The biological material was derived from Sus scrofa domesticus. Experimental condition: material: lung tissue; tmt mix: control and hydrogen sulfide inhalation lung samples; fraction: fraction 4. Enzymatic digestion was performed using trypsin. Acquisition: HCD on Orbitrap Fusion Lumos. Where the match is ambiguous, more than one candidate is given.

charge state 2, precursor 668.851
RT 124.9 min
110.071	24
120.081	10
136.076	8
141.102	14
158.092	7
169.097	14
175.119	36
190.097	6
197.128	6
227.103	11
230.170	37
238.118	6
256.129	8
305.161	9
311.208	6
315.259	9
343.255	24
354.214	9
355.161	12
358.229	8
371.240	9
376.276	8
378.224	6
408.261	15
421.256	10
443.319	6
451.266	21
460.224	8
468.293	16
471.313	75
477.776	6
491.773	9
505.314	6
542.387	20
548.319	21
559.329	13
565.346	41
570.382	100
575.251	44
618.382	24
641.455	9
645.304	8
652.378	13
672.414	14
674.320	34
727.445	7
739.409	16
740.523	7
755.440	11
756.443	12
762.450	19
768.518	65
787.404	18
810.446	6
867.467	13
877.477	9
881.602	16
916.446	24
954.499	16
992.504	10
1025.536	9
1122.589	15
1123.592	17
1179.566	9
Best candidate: (tmt)-DDDVIEVFR 0.99
Elemental formula: C56[13C]4H94N13[15N]O20 | Backbone bonds with an ion: 7 of 8 | Residues the ladder does not order: V7-F8
Peak annotations: 120.08 is imm F, 158.09 is y1-NH3, 175.12 is y1, 230.17 is cleaved tag, 305.16 is y2-NH3, 421.26 is y3, 460.22 is b2, 575.25 is b3, 674.32 is b4, 762.45 is y6, 787.40 is b5, 877.48 is y7, 916.45 is b6, 992.50 is y8
Probably mixed in: (tmt)-IQVVVLPASGASSPPPVR, 3+, precursor 668.40. Ions: 371.24 is y3, 468.29 is y4, 471.31 is b2, 565.35 is y5, 570.38 is b3, 652.38 is y6, 739.41 is y7, 768.52 is b5, 810.45 is y8, 867.47 is y9, 881.60 is b6, 954.50 is y10, 1025.54 is y11, 1122.59 is y12